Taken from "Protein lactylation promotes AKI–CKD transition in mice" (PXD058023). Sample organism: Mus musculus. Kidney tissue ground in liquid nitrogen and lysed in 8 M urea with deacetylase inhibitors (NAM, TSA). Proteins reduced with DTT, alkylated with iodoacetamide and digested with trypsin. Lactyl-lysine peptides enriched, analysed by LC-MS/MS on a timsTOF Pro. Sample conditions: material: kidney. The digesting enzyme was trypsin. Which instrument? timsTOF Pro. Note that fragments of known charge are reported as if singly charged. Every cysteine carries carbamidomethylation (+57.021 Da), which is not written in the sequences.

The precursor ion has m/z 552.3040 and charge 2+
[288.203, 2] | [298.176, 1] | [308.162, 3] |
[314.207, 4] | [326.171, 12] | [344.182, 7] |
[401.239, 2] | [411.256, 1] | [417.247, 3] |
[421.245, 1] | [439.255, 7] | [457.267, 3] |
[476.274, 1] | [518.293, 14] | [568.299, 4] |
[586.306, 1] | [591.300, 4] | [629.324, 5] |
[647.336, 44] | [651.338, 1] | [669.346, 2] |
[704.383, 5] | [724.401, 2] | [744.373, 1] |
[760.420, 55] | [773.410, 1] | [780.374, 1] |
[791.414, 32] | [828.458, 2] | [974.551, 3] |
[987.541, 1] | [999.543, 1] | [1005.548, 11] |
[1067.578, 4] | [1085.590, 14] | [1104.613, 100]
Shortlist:
1. EK[+86.0368]IETELR | 0.90
PTMs: hydroxyisobutyrylation on K2 | Monoisotopic mass: 1102.5870 Da | Error: +5.8 ppm | Intensity explained: 45% | Bonds covered: 6 of 7
Peak annotations: [(760.420, "y(6)"), (647.336, "y(5)"), (518.293, "y(4)"), (326.171, "b(2)-H2O"), (344.182, "b(2)"), (439.255, "b(3)-H2O"), (629.324, "y(5)-H2O"), (568.299, "b(4)-H2O"), (974.551, "y(7)"), (457.267, "b(3)"), (417.247, "y(3)"), (669.346, "b(5)-H2O"), (288.203, "y(2)"), (586.306, "b(4)")]